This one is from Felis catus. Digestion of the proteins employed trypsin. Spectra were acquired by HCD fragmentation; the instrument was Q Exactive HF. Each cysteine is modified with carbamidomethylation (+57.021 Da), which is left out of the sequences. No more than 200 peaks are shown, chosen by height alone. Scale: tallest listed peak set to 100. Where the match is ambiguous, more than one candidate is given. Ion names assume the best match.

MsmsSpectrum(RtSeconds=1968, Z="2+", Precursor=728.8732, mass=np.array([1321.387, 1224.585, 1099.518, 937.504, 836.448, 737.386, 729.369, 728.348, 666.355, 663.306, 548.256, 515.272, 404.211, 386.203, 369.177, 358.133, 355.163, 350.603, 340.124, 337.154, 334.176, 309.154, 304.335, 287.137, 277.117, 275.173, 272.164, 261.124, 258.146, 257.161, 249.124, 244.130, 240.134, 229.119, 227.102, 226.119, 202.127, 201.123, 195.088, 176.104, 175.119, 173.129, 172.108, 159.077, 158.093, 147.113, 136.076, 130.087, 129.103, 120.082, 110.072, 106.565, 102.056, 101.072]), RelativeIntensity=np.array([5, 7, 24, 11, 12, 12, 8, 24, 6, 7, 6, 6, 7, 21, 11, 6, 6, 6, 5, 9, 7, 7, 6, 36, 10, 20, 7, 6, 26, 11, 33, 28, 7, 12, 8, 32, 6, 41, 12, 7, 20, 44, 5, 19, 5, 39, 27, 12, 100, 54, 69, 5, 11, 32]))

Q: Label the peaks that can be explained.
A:
imm Q: 101.072
imm E: 102.056
imm F: 120.082
y1-H2O: 129.103
y1-NH3: 130.087
imm Y: 136.076
y1: 147.113
a2: 249.124
y2-H2O: 257.161
y2-NH3: 258.146
int TVA: 272.164
y2: 275.173
b2: 277.117
int VAY: 334.176
y3-H2O: 386.203
y3: 404.211
y5: 666.355
y6: 737.386
y7: 836.448
y8: 937.504

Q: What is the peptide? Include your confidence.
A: FEDKTVAYVEQK
How sure: 0.99

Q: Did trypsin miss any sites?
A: 1 missed, following K4.